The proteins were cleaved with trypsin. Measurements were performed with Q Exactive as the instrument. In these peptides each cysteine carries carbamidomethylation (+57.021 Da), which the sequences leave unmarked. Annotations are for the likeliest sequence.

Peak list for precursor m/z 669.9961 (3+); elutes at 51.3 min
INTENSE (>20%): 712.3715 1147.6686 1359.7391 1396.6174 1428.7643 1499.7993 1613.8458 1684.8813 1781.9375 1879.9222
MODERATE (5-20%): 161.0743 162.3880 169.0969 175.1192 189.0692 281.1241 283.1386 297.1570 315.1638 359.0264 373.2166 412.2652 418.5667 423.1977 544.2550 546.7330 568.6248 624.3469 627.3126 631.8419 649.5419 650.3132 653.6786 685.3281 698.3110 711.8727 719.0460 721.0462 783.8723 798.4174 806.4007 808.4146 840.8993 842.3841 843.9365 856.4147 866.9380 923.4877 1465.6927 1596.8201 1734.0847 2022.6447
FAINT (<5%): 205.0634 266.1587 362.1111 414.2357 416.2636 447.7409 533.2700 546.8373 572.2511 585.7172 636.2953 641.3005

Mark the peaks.
- 169.10: internal AP
- 175.12: y_1
- 283.14: internal PAN
- 297.16: b_4
- 416.26: y_3
- 627.31: y_16(3+)
- 631.84: y_10(2+)
- 856.41: y_14(2+)
- 1147.67: y_9
- 1359.74: y_11
- 1428.76: y_12-98
- 1499.80: y_13-98
- 1613.85: y_14-98
- 1684.88: y_15-98
- 1781.94: y_16-98
- 1879.92: y_16

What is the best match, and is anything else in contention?
GAPANAS(ph)PDLPLRHDQIR (prob. 0.98)